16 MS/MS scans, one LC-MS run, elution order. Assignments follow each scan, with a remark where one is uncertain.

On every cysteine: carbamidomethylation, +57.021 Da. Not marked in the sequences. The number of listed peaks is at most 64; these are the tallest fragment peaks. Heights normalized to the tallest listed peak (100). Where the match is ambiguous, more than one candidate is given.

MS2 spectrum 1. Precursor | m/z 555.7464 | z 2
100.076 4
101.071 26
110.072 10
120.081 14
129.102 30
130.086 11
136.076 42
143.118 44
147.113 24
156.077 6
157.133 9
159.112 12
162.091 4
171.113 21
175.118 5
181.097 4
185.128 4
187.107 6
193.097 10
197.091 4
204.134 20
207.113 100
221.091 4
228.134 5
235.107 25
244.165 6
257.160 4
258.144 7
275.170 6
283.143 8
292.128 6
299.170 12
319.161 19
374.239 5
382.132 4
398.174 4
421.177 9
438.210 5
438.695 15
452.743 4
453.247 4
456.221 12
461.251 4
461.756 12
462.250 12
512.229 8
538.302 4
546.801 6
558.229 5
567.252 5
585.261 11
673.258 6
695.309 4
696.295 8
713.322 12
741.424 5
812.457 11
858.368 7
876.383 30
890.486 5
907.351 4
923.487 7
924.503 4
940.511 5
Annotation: y1 +K (147.113), y2 +G (204.134), y3 +N[Deamidated] (319.161), y4 +H (456.221), y5 +E (585.261), y6 +Q (713.322), y7 +Y (876.383), y7^2+ (438.695), y8^2+ +F (512.229), b2 +SF (235.107), b3 +Y (398.174), b7 (907.351), y1-18 (129.102), y1-17 (130.086), y2-17 (187.107), y4-18 (438.210), y5-18 (567.252), y6-18 (695.309), y6-17 (696.295), y7-18 (858.368), a2 (207.113), internal-YQ (292.128), internal-EHN[Deamidated] (382.132), internal-YQEH (558.229), Q immonium (101.071), H immonium (110.072), F immonium (120.081), Y immonium (136.076)
Peptide candidates:
#1 SFYQEHN[Deamidated]GK | secure

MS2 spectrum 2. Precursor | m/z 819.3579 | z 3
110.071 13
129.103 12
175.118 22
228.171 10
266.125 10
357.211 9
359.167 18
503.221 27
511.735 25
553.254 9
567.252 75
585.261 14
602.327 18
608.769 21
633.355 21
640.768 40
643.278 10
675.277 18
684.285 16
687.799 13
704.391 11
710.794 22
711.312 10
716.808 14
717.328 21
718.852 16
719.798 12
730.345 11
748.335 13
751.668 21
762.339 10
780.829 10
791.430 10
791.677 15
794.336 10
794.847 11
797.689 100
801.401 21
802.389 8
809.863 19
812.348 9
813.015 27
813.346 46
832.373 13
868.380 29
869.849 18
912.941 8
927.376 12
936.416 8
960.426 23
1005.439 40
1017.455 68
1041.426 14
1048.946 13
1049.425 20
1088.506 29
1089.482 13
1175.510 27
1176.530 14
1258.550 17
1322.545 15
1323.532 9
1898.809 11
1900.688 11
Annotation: y1 +R (175.118), y5 (602.327), y7 +DD (832.373), y9 +GA (960.426), y10 +G (1017.455), y11 +A (1088.506), y12 +S (1175.510), y13 +M[Oxidation] (1322.545), y15^2+ +HQ (794.336), y20^2+ (1048.946), y21^3+ +R (751.668), b3 +SDR (359.167), b5 +PE (585.261), b8 +GPE (868.380), b9 +H (1005.439), b9^2+ (503.221), b10^2+ +Q (567.252), b11^2+ +M[Oxidation] (640.768), b12^2+ +S (684.285), b13^2+ +A (719.798), b16^2+ +GGA (812.348), b17^2+ +D (869.849), b18^2+ +D (927.376), y14-18^2+ (716.808), y15-64^2+ (762.339), b12-18^2+ (675.277), b13-18^2+ (710.794), p-64^3+ (797.689), p-18^3+ (813.015), p-17^3+ (813.346), internal-HQ (266.125), H immonium (110.071)
Peptide candidates:
#1 SDRPEGPEHQM[Oxidation]SAGGADDNEALR via the M+1 peak | secure

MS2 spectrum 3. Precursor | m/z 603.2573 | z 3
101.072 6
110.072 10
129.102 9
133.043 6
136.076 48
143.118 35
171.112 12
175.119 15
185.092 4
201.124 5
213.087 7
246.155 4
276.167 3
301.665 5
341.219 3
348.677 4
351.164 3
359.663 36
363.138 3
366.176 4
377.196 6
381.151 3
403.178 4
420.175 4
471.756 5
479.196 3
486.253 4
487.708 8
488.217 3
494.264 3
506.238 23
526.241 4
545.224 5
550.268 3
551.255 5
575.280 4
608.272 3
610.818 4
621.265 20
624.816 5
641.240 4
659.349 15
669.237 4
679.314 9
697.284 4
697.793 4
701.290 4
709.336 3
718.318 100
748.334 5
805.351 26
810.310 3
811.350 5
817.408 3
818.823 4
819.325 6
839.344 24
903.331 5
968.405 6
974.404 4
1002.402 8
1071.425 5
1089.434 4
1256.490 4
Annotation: y1 +R (175.119), y2 +A (246.155), y3 +M (377.196), y4 +E (506.238), y5 +D (621.265), y6 +P (718.318), y6^2+ (359.663), y7 +S (805.351), y7^2+ (403.178), y8 +Y (968.405), y11 +GAC (1256.490), y12^2+ +H (697.284), y14^2+ +NE (818.823), b2 +AV (171.112), b5 +NEH (551.255), b6 +G (608.272), b7 +A (679.314), b8 +C (839.344), b8^2+ (420.175), b9 +Y (1002.402), b10 +S (1089.434), b10^2+ (545.224), y6-17 (701.290), y14-17^2+ (810.310), b10-18 (1071.425), a2 (143.118), a8 (811.350), internal-SP (185.092), internal-PD (213.087), internal-NEH-18 (363.138), internal-NEH (381.151), H immonium (110.072), C(cam) immonium (133.043), Y immonium (136.076), y14^2+ isotope (819.325)
Peptide candidates:
#1 AVNEHGACYSPDEMAR via the M+1 peak | secure

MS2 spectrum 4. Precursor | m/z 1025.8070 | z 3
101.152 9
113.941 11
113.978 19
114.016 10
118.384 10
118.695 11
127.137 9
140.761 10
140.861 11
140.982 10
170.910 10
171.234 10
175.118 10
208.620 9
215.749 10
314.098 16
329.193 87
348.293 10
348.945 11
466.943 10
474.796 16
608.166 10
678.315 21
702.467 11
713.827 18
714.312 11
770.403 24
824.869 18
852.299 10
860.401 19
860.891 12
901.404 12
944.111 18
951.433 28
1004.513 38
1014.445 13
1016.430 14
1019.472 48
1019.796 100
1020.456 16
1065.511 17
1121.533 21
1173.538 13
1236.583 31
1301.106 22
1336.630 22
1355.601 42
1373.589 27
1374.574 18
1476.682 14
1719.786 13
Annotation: y1 +R (175.118), y3 +GP (329.193), y8 (901.404), y9 +D (1016.430), y12 +PNK (1355.601), y12^2+ (678.315), y13^2+ +A (713.827), y18^2+ (951.433), y21^2+ +LAR (1121.533), y23^2+ +TE (1236.583), y24^2+ +E (1301.106), y25^2+ +A (1336.630), y27^3+ +SA (944.111), b11 (1173.538), b16^2+ (824.869), b17 +A (1719.786), b17^2+ (860.401), b26^2+ (1373.589), b3-18 (314.098), p-18^3+ (1019.472), p-17^3+ (1019.796)
Peptide candidates:
#1 EDSAAETELARPPGSHAPNKDENDVDGPR via the M+1 peak | probable

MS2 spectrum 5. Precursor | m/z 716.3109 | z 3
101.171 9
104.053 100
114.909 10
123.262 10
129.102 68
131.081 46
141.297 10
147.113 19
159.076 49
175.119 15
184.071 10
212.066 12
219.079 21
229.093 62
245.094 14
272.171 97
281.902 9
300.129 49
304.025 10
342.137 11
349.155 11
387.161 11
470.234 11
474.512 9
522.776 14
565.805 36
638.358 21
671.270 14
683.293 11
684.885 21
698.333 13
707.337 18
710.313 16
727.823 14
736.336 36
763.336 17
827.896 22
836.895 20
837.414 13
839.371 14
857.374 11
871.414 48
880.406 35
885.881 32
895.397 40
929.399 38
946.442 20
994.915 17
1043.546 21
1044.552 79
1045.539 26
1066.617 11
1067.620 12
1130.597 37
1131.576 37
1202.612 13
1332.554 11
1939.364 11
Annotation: y1 +R (175.119), y2 +P (272.171), y6 (736.336), y11^2+ (671.270), y12^2+ +L (727.823), y13^2+ +A (763.336), y15^2+ +ST (857.374), y16^2+ +G (885.881), y17^2+ +S (929.399), y18^2+ +M (994.915), b2 +SA (159.076), y6-98 (638.358), y16-98^2+ (836.895), y17-98^2+ (880.406), a2 (131.081), p-18^3+ (710.313), M immonium (104.053)
Peptide candidates:
#1 SAMSGSTALDESHHPLSS[Phospho]PR | probable
#2 SAMSGSTALDESHHPLS[Phospho]SPR | outside chance

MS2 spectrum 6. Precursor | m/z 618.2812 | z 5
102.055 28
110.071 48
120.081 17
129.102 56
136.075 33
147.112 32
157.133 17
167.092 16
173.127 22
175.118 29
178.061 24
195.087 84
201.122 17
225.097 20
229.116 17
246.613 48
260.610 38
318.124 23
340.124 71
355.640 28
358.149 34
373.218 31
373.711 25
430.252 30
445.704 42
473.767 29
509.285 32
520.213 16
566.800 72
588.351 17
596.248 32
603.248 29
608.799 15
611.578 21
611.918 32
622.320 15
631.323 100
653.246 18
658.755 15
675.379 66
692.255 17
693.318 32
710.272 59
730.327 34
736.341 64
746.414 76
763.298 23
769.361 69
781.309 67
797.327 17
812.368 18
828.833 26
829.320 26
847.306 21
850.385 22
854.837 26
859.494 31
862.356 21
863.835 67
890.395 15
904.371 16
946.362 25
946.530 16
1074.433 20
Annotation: y1 +R (175.118), y3 +PT (373.218), y6 +SSK (675.379), y7 +A (746.414), y7^2+ (373.711), y8 +L (859.494), y8^2+ (430.252), y9 +S (946.530), y9^2+ (473.767), y10^2+ +A (509.285), y11^2+ +D (566.800), y12^2+ +E (631.323), y19^3+ (693.318), y20^3+ +E (736.341), y21^3+ +V (769.361), y24^3+ +DGA (850.385), b2 +HS (225.097), b3 +D (340.124), b6 +PTD (653.246), b7 +G (710.272), b7^2+ (355.640), b8 +A (781.309), b16^2+ (863.835), y12-18^2+ (622.320), b5-18 (520.213), b5-18^2+ (260.610), b6-18^2+ (318.124), b7-18 (692.255), b8-18 (763.298), b15-18^2+ (797.327), b16-18^2+ (854.837), b17-18^2+ (904.371), internal-SL-28 (173.127), internal-SL (201.122), internal-VE (229.116), E immonium (102.055), H immonium (110.071)
Peptide candidates:
#1 HSDPTDGAVESREDDDVEDASLASSKPTR via the M+1 peak | secure

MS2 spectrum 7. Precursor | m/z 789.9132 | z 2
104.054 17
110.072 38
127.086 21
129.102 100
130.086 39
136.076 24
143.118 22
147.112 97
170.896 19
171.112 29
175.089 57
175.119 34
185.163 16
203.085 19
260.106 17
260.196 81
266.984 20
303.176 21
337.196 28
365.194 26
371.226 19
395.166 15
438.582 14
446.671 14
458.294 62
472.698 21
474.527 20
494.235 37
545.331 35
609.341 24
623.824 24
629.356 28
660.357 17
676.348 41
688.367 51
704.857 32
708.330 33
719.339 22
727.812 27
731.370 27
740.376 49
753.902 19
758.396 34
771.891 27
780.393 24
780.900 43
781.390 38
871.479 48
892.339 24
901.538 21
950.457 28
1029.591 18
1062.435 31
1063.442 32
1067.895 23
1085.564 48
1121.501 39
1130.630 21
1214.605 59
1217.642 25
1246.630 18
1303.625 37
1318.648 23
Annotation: y1 +K (147.112), y2 +L (260.196), y4 +PT (458.294), y6 +GN (629.356), y7 +Q[Deamidated] (758.396), y8 +L (871.479), y10 +DV (1085.564), y11 +E (1214.605), y12^2+ +H (676.348), y13^2+ +G (704.857), y14^2+ +A (740.376), b2 +VA (171.112), b4 +GH (365.194), b5 +E (494.235), b7 +DV (708.330), b9 +LQ[Deamidated] (950.457), b11 +GN (1121.501), y1-18 (129.102), y1-17 (130.086), y14-18^2+ (731.370), a2 (143.118), a4 (337.196), p-18^2+ (780.900), p-17^2+ (781.390), internal-AGHE (395.166), H immonium (110.072)
Peptide candidates:
#1 VAGHEDVLQ[Deamidated]GNPTLK | probable

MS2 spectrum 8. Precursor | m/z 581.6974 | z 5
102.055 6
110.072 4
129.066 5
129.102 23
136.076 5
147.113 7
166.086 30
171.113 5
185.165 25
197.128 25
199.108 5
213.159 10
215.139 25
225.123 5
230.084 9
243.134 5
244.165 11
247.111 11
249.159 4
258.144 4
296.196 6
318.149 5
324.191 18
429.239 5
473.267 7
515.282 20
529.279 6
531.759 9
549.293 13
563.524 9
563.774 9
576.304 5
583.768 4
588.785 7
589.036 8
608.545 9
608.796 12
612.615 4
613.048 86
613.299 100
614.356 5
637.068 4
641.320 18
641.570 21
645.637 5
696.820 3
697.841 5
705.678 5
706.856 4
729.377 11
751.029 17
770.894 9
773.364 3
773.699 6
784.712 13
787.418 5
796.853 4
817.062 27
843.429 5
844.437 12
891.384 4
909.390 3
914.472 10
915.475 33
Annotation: y1 +K (147.113), y2 +P (244.165), y5 +PSS (515.282), y5^2+ (258.144), y6 +V (614.356), y7 +D (729.377), y8^2+ +K (429.239), y10^2+ +AE (529.279), y14^2+ (770.894), y16^3+ +SV (576.304), y20^3+ (751.029), y21^3+ +T (784.712), y22^3+ +P (817.062), b2 +EI (243.134), y1-18 (129.102), y13-18^2+ (697.841), b2-18 (225.123), b3-18 (324.191), a1 (102.055), a2 (215.139), H immonium (110.072)
Peptide candidates:
#1 EIVLPTHEEESVKEPEAEKDVPSSPK via the M+1 peak | secure

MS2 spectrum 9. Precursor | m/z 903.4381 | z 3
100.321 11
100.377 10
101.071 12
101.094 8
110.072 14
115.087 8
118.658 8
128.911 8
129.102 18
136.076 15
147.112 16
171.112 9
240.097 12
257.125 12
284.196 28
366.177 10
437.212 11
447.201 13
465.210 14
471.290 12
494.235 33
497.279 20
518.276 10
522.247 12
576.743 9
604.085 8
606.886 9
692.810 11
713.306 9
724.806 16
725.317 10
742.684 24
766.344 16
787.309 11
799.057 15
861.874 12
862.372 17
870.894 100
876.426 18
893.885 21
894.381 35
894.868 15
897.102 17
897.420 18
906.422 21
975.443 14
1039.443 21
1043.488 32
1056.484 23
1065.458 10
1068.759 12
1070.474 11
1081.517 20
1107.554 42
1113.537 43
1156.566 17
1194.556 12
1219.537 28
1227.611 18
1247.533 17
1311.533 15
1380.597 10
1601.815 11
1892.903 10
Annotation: y1 +K (147.112), y4 +WNA (518.276), y8 (906.422), y9 +H (1043.488), y9^2+ (522.247), y10 +I (1156.566), y11 +A (1227.611), y21^2+ (1113.537), b2 +QQ (257.125), y1-18 (129.102), y18-18 (1892.903), y20-17^2+ (1056.484), b2-17 (240.097), b5-17 (465.210), a1 (101.071), p-18^3+ (897.102), p-17^3+ (897.420), internal-VIA (284.196), H immonium (110.072)
Peptide candidates:
#1 QQGPAPAM[Oxidation]GDQGNVIAIHSTAEWNAK via the M+1 peak | probable

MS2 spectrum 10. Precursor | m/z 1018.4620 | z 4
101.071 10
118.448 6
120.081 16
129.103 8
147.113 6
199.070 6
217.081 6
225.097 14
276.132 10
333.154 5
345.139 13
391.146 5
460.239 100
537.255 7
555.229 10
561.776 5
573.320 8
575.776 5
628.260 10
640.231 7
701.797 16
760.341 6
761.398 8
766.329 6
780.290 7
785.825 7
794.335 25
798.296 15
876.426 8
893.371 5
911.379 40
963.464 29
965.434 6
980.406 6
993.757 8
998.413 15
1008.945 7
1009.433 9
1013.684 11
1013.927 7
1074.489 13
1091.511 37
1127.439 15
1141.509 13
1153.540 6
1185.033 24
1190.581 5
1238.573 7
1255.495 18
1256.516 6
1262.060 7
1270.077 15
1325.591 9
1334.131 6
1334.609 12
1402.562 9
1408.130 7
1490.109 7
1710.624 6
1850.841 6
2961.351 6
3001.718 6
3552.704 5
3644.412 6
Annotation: y1 +K (147.113), y4 +PSE (460.239), y5 +L (573.320), y7 +ST (761.398), y8 +D (876.426), y9 +S (963.464), y10 +Q (1091.511), y11 +V (1190.581), y17 (1850.841), y21^2+ (1141.509), y22^2+ +S (1185.033), y24^2+ +GL (1270.077), y25^2+ +Q (1334.131), b2 +SH (225.097), b6 (640.231), b8 +SA (798.296), b9 +L (911.379), b10 +S (998.413), b11 +E (1127.439), b12 +Q (1255.495), b12^2+ (628.260), b13 +F (1402.562), b13^2+ (701.797), b15^2+ +QG (794.335), y1-18 (129.103), y10-17 (1074.489), y10-18^2+ (537.255), y25-17^2+ (1325.591), b8-18 (780.290), b8-17^2+ (391.146), b9-18 (893.371), b10-18 (980.406), b11-18^2+ (555.229), b15-17^2+ (785.825), p-17^4+ (1013.684), internal-SE-18 (199.070), internal-SE (217.081), internal-QF (276.132), internal-FQG (333.154), internal-SEQ (345.139), Q immonium (101.071), F immonium (120.081), p-17^4+ isotope (1013.927)
Peptide candidates:
#1 SHGQDDSALSEQFQGLSTSDKPSSQM[Oxidation]NVQSDSTLPSEK via the M+2 peak | probable

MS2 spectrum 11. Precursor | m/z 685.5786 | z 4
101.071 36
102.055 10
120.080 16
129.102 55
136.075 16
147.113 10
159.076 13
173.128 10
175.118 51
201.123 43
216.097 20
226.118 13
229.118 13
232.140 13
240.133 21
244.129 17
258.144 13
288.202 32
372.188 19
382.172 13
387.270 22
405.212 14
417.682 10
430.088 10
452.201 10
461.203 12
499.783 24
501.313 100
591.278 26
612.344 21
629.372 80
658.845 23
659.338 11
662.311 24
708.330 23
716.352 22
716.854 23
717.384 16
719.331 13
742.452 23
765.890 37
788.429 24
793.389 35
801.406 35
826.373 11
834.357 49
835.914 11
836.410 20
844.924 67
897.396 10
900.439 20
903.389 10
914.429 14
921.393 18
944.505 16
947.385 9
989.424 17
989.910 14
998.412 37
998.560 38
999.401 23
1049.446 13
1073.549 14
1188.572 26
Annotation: y1 +R (175.118), y2 +I (288.202), y3 +V (387.270), y4 +N (501.313), y5 +Q (629.372), y6 +L (742.452), y8 +SD (944.505), y9 +E (1073.549), y10 +D (1188.572), y11^2+ +K (658.845), y12^2+ +D (716.352), y13^2+ +V (765.890), y14^2+ +A (801.406), y15^2+ +S (844.924), b2 +KE (258.144), b3 +F (405.212), b5 +GE (591.278), b6 +A (662.311), b7 +G (719.331), b8 +D (834.357), b8^2+ (417.682), b9 +S (921.393), b9^2+ (461.203), b10 +Q (1049.446), b17^2+ (897.396), b19^2+ +SD (998.412), y5-17 (612.344), y15-18^2+ (835.914), y15-17^2+ (836.410), y16-17^2+ (900.439), b2-18 (240.133), b9-18 (903.389), b9-18^2+ (452.201), b19-18^2+ (989.424), b19-17^2+ (989.910), internal-SA (159.076), internal-DL-28 (201.123), internal-SQ (216.097), internal-DL (229.118), internal-DK (244.129), Q immonium (101.071), E immonium (102.055), F immonium (120.080), y12^2+ isotope (716.854)
Peptide candidates:
#1 KEFGEAGDSQSAVDKDESDLQNVIR via the M+2 peak | secure

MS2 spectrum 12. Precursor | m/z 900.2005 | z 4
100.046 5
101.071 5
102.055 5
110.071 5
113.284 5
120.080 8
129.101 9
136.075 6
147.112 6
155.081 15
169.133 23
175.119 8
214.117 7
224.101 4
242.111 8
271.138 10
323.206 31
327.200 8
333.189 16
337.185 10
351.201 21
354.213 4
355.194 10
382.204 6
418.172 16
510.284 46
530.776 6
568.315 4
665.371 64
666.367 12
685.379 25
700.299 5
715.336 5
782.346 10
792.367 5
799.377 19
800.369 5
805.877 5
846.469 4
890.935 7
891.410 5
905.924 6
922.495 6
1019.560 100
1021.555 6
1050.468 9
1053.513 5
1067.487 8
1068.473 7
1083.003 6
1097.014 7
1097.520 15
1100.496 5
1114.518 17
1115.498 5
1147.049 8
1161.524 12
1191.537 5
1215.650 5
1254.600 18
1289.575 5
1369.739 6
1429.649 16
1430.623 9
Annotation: y1 +R (175.119), y6 (568.315), y7 +P (665.371), y7^2+ (333.189), y10 +GSL (922.495), y11 +P (1019.560), y11^2+ (510.284), y15 (1369.739), y15^2+ (685.379), b2 +NV (214.117), b3 +G (271.138), b4 +M[Oxidation] (418.172), b7 +PQG (700.299), b8 +V (799.377), b11 +PGN (1067.487), b22^2+ (1114.518), b24^2+ +PG (1191.537), b8-17 (782.346), b11-17 (1050.468), internal-PG (155.081), internal-PGS-18 (224.101), internal-PGS (242.111), internal-PGPV (351.201), internal-PGSL (355.194), internal-PQGV (382.204), Q immonium (101.071), H immonium (110.071)
Peptide candidates:
#1 NVGM[Oxidation]PQGVPGNPPLGQHGQSMQPGPVPGSLPAGPPAR via the M+1 peak | favoured

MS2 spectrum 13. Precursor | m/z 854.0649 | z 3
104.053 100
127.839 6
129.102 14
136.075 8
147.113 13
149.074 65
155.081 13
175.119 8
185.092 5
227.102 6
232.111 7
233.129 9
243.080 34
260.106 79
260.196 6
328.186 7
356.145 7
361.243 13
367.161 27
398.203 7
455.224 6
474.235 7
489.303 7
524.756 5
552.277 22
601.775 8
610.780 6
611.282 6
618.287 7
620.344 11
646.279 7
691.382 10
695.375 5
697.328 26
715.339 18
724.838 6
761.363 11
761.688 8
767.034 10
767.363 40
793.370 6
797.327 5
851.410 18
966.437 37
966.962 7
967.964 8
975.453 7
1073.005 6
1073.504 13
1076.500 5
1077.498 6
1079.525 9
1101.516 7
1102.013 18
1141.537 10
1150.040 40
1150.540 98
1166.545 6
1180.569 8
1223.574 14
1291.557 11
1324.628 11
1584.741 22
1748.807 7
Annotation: y1 +K (147.113), y2 +L (260.196), y3 +T (361.243), y4 +Q (489.303), y5 +M (620.344), y6 +A (691.382), y7 +C (851.410), y8 +D (966.437), y9 +I (1079.525), y10 +S (1166.545), y11 +G (1223.574), y12 +T (1324.628), y14 +PY (1584.741), y17^2+ +GKY (966.962), y19^2+ +PD (1073.005), y20^2+ +G (1101.516), y21^2+ +P (1150.040), b2 +MQ (260.106), y1-18 (129.102), y21-17^2+ (1141.537), b2-17 (243.080), b8-18 (793.370), a2 (232.111), internal-PG (155.081), internal-PGPD (367.161), internal-PDGK (398.203), internal-MQTL (474.235), internal-KYPY (552.277), M immonium (104.053), Y immonium (136.075), y19^2+ isotope (1073.504), y20^2+ isotope (1102.013), y21^2+ isotope (1150.540)
Peptide candidates:
#1 MQPGPDGKYPYTGSIDCAMQTLK via the M+2 peak | secure

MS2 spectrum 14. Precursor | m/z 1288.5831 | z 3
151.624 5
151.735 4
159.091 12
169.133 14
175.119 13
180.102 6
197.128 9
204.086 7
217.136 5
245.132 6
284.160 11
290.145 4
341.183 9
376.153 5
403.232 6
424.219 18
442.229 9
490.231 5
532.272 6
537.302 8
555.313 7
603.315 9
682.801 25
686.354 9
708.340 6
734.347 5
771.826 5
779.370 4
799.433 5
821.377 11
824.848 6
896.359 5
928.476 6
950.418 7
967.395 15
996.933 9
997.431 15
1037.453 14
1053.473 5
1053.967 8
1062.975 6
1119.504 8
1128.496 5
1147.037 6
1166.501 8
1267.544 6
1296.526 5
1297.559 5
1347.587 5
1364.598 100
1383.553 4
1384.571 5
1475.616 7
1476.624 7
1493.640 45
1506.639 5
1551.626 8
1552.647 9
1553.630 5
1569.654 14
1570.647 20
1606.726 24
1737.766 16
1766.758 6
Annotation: y1 +R (175.119), y2 +D (290.145), y3 +L (403.232), y4 +E (532.272), y5 +A (603.315), y6 +M (734.347), y7 +S (821.377), y8 +E (950.418), y9 +S (1037.453), y10 +E (1166.501), y11 +T (1267.544), y12 +P (1364.598), y12^2+ (682.801), y13 +E (1493.640), y14 +I (1606.726), y15 +M (1737.766), b3 +LM[Oxidation]D (376.153), b7 (896.359), b8 +A (967.395), b11 +PTM (1296.526), b12 +S (1383.553), b13 +W (1569.654), y12-17 (1347.587), y13-18 (1475.616), y13-17 (1476.624), b2-64 (197.128), b13-18 (1551.626), b14-18^2+ (824.848), b18-18^2+ (996.933), b19-18^2+ (1053.473), internal-LM-28 (217.136), internal-LM (245.132), internal-PVS (284.160), internal-PVSG (341.183), internal-PVSGT (442.229), internal-PVSGTL (555.313), W immonium (159.091), b18-18^2+ isotope (997.431), b19-18^2+ isotope (1053.967), b13 isotope (1570.647)
Peptide candidates:
#1 LM[Oxidation]DYGYHAPTMSWPVSGTLMIEPTESESMAELDR via the M+3 peak | probable
#2 LMDYGYH[Oxidation]APTMSWPVSGTLMIEPTESESMAELDR via the M+3 peak | outside chance

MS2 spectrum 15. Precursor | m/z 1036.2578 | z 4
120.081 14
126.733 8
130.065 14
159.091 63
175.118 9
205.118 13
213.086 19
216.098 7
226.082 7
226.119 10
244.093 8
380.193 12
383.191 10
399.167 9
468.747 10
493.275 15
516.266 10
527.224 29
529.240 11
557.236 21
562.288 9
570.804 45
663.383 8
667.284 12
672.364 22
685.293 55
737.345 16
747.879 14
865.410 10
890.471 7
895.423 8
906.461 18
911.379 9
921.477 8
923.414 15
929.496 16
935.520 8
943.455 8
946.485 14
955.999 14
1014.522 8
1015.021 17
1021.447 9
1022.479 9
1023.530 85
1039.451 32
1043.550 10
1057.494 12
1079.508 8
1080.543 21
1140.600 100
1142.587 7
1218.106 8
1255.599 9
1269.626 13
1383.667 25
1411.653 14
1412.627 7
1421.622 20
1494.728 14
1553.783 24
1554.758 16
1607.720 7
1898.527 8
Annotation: y2 +SV (205.118), y5 +PDV (516.266), y6 +R (672.364), y9 +GTV (929.496), y10 +N (1043.550), y11 +P (1140.600), y11^2+ (570.804), y12 +E (1269.626), y13 +N (1383.667), y15 +GI (1553.783), y18^2+ +PQI (946.485), y20^2+ +PG (1023.530), y21^2+ +N (1080.543), y24^2+ +GFA (1218.106), b5 (557.236), b6 +Q (685.293), b8 +PE (911.379), b10 +GA (1039.451), b14 (1421.622), b15 +W (1607.720), y11-17^2+ (562.288), y20-18^2+ (1014.522), y20-17^2+ (1015.021), y29-17^2+ (1494.728), b6-18 (667.284), b10-18 (1021.447), a5 (529.240), internal-PD (213.086), internal-NE-28 (216.098), internal-NE-18 (226.082), internal-QP (226.119), internal-NE (244.093), internal-PGPQ (380.193), internal-PVGE (383.191), internal-PDW (399.167), internal-PGPQI (493.275), internal-PDWQ (527.224), F immonium (120.081), W immonium (159.091)
Peptide candidates:
#1 ASPDWQPEGAPVGEWVGFANPGPQIGINEPNGTVRPDVSV via the M+1 peak | probable

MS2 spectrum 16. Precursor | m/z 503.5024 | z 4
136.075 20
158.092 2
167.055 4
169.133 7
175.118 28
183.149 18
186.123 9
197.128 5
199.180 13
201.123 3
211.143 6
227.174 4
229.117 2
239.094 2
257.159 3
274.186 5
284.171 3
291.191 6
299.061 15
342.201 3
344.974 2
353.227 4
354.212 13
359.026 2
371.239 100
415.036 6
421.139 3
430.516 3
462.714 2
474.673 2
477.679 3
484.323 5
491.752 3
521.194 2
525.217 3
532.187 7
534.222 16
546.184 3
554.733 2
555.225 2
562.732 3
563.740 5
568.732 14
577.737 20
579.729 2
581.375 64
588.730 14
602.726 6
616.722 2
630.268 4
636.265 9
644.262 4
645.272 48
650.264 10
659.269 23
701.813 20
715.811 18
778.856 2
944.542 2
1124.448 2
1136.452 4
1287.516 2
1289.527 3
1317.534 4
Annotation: y1 +R (175.118), y2 +V (274.186), y3 +P (371.239), y3^2+ (186.123), y4 +I (484.323), y5 +P (581.375), y5^2+ (291.191), y13^2+ (778.856), b2 +IL (227.174), b3 +D (342.201), b11 (1317.534), y1-17 (158.092), y2-17 (257.159), y3-18 (353.227), y3-17 (354.212), b10-18 (1136.452), a2 (199.180), a11 (1289.527), internal-PV-28 (169.133), internal-IP-28 (183.149), internal-PV (197.128), internal-LD-28 (201.123), internal-IP (211.143), internal-LD (229.117), Y immonium (136.075)
Peptide candidates:
#1 ILDLMDNVDSYIPIPVR, carrying a calcium ion in place of two protons (+37.947 Da) at an undetermined site | probable

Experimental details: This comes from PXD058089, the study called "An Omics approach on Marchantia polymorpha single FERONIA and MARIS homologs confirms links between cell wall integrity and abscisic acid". The sample was obtained from Marchantia polymorpha. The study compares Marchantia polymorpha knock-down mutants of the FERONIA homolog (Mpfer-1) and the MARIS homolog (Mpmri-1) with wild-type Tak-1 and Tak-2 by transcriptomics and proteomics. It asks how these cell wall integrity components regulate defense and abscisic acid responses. Recorded for this sample: run type: fraction series; material: thallus with rhizoids; pooled conditions: Tak-1, Tak-2, Mpfer-1, Mpmri-1; extract: strong cation exchange fractionation; fraction: SCX fraction 7. Enzyme: trypsin. Spectra were recorded on Q Exactive Plus using HCD fragmentation.